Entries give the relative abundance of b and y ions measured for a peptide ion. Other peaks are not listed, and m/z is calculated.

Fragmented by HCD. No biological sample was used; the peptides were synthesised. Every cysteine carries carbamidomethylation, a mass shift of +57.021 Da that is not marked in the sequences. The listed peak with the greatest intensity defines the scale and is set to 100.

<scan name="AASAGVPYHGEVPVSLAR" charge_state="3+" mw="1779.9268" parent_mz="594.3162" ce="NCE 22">
<mz>143.081 230.114 301.151 321.700 358.172 371.235 446.272 457.241 520.743 532.796 545.341 570.278 614.328 642.393 662.854 712.388 740.899 776.418 819.934 855.452 927.526 1139.548</mz>
<I>43 18 9 24 5 1 4 8 2 6 1 3 1 16 100 15 97 34 90 3 3 2</I>
<ann>"b(2)" "b(3)" "b(4)" "y(6)++" "b(5)" "y(7)++" "y(4)" "b(6)" "b(11)++" "y(10)++" "y(5)" "b(12)++" "y(11)++" "y(6)" "y(12)++" "y(13)++" "y(14)++" "y(15)++" "y(16)++" "y(17)++" "y(9)" "b(12)"</ann>
</scan>

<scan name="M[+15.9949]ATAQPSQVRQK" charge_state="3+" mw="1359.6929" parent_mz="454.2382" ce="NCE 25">
<mz>147.113 219.080 320.127 421.746 431.272 485.775 519.223 521.294 530.341 571.817 607.336 658.399 745.432 842.484</mz>
<I>14 32 4 100 5 13 5 33 6 79 34 15 7 34</I>
<ann>"y(1)" "b(2)" "b(3)" "y(7)++" "y(3)" "y(8)++" "b(5)" "y(9)++" "y(4)" "y(10)++" "y(11)++" "y(5)" "y(6)" "y(7)"</ann>
</scan>

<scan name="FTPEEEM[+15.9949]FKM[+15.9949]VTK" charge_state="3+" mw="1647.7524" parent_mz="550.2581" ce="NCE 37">
<mz>147.113 248.160 249.123 347.229 494.264 523.256 587.778 622.359 652.299 700.825 701.307 769.428 916.463 1045.506 1174.548</mz>
<I>89 100 98 35 36 16 29 22 38 51 32 35 16 6 10</I>
<ann>"y(1)" "y(2)" "b(2)" "y(3)" "y(4)" "y(8)++" "y(9)++" "y(5)" "y(10)++" "y(11)++" "b(11)++" "y(6)" "y(7)" "y(8)" "y(9)"</ann>
</scan>

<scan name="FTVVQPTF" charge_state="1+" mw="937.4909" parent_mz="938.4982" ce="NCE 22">
<mz>249.123 267.134 348.192 364.187 447.260 492.245 575.319 591.314 672.372 690.382 773.419</mz>
<I>3 5 16 55 36 33 100 7 5 4 9</I>
<ann>"b(2)" "y(2)" "b(3)" "y(3)" "b(4)" "y(4)" "b(5)" "y(5)" "b(6)" "y(6)" "b(7)"</ann>
</scan>